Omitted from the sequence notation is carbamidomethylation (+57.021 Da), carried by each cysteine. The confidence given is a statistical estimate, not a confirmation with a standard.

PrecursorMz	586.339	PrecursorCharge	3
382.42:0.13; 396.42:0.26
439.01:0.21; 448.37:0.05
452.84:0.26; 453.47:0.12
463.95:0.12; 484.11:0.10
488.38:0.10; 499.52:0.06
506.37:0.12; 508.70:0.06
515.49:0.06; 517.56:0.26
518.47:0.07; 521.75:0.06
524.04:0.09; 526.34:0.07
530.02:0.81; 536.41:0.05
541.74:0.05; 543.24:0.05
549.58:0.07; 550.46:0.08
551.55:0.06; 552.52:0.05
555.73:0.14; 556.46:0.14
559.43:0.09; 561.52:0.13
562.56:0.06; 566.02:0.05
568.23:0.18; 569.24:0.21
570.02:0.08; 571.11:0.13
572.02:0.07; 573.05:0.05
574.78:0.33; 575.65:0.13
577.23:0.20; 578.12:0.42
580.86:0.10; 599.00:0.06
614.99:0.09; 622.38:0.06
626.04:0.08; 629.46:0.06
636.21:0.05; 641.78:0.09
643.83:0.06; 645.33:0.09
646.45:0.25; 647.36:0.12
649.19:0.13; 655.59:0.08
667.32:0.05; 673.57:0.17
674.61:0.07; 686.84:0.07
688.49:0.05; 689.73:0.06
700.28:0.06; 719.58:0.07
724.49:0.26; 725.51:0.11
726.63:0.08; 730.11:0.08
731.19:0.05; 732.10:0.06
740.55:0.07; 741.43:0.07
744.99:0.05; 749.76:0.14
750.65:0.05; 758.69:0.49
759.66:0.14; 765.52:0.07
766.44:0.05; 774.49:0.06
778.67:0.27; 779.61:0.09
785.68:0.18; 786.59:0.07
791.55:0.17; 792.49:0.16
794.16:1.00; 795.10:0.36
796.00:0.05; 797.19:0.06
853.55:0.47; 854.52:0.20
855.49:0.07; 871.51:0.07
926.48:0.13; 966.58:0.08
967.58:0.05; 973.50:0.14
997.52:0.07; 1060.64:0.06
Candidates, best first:
  GIAGLKNHLEYLSTLK, high
Formula: C80H133N21O23
Calculated mass: 1755.9883 Da
Share of listed intensity explained: 39%
Cleavages seen: 9 of 15
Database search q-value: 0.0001
Protein match: Amino acid transporter heavy chain SLC3A2 (Slc3a2, Q794F9)
Observed mass: 1755.995 Da
Peak annotations:
- y4, 448.37
- y5, 561.52
- y6, 724.49
- y7, 853.55
- y8, 966.58
- y8²⁺, 484.11
- y11²⁺, 673.57
- y12²⁺, 730.11
- y13²⁺, 758.69
- y14²⁺, 794.16
- y14³⁺, 530.02
- b8, 791.55
- b8²⁺, 396.42
- b9²⁺, 452.84
- b10²⁺, 517.56
- b12²⁺, 655.59
- b14²⁺ or y13-H2O²⁺, 749.76
- y5 iso1, 562.56
- y6 iso1, 725.51
- y7 iso1, 854.52
- y8 iso1, 967.58

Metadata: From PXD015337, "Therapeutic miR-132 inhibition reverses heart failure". The sample was taken from Rattus norvegicus. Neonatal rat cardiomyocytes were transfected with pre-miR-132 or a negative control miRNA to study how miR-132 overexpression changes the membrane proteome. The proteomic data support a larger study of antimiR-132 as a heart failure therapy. Sample conditions: material: neonatal rat cardiomyocytes, membrane protein fraction. Protein cleavage by trypsin. For these measurements the instrument was Orbitrap Fusion Lumos. Fragments were measured at unit resolution, so match them within 0.5 m/z.